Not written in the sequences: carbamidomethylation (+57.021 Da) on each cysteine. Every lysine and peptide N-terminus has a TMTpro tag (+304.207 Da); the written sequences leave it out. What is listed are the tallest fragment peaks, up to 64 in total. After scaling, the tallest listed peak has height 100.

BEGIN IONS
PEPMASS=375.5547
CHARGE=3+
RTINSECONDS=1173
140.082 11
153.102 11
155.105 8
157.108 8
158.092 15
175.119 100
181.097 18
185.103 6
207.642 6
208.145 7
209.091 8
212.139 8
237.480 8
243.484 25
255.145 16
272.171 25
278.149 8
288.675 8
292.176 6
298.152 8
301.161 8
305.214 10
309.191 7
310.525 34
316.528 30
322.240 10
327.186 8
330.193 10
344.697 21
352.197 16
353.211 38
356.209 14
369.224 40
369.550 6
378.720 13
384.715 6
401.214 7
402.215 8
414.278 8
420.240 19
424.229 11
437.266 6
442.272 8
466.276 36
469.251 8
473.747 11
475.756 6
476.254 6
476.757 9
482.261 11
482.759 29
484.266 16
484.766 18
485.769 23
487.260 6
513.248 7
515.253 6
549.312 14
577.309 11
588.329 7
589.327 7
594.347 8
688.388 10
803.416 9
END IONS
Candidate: DRT(-h2o)PPPR
Estimated probability: 0.90
PTMs: dehydration on T3; Monoisotopic mass: 1123.6423 Da; Explained intensity: 49%; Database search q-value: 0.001; Observed mass: 1123.642 Da
Labelled peaks: 175.119 -> y1, 272.171 -> y2, 369.224 -> y3, 466.276 -> y4, 549.312 -> y5, 353.211 -> y6²⁺, 420.240 -> b1, 288.675 -> b2²⁺, 330.193 -> b3²⁺, 378.720 -> b4²⁺, 157.108 -> y1-H2O, 158.092 -> y1-NH3, 255.145 -> y2-NH3, 352.197 -> y3-NH3, 688.388 -> y6-NH3, 344.697 -> y6-NH3²⁺, 369.550 -> precursor-H2O³⁺, 153.102 -> internal T(-h2o)P-CO, 181.097 -> internal T(-h2o)P, 278.149 -> internal T(-h2o)PP, 305.214 -> whole tag

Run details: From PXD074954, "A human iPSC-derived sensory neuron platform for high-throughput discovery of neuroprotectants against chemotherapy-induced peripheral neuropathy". The origin of the sample is Homo sapiens. Sample conditions: run type: fraction series; extract: Fe-NTA phosphopeptide enrichment; fraction: 7. Enzyme: trypsin. Which instrument and fragmentation? Orbitrap Ascend and HCD.